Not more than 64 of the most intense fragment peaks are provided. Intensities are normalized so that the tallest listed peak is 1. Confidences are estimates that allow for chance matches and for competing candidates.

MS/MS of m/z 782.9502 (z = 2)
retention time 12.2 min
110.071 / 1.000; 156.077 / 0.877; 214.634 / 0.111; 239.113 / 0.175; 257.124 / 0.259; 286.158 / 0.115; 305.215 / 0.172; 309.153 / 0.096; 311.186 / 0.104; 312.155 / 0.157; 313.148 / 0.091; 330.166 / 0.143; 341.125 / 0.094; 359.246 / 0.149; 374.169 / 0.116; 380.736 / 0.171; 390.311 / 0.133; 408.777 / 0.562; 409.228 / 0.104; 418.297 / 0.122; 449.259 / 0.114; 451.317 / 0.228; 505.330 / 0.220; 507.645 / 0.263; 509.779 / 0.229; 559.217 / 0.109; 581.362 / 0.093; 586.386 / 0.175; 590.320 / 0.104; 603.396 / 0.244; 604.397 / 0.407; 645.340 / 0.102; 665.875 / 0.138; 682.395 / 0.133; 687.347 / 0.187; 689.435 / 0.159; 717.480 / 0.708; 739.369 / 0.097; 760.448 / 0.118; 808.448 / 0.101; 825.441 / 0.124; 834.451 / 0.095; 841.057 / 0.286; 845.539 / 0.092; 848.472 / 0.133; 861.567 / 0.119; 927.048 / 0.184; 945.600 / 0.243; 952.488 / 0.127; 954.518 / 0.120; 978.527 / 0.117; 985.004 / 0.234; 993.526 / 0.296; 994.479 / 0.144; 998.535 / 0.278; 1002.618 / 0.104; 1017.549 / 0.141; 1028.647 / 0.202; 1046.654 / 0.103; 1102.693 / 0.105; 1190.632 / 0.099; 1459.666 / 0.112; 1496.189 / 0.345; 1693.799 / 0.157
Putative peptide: [TMTpro]-ISVIVETVYTH
Assignment confidence: secure, 99%
Modifications: a TMTpro tag on the N-terminus | Calculated mass: 1563.8833 Da | Error: +1.6 ppm | Matched intensity: 37% | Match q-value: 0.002 | Protein match: Dolichyl-diphosphooligosaccharide--protein glycosyltransferase subunit 1 (RPN1, P04843) | Residues: 127-137 | Observed mass: 1563.886 Da | Cleavage: one end was not made by the enzyme
Assignments: 110.071 H immonium, 156.077 y1+, 239.113 y2-H2O+, 257.124 y2+, 305.215 intact tag, 312.155 int. VET-H2O, 330.166 int. VET, 418.297 b1+, 505.330 b2+, 586.386 b3-H2O+, 604.397 b3+, 717.480 b4+, 945.600 b6+

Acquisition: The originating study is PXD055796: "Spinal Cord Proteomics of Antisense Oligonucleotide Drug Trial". Source species: Homo sapiens. Sample details: run type: fraction series; material: spinal cord tissue; extract: high-pH reversed-phase peptide fraction; fraction: 05. Protease used: trypsin. Instrument = Orbitrap Astral; fragmentation = HCD.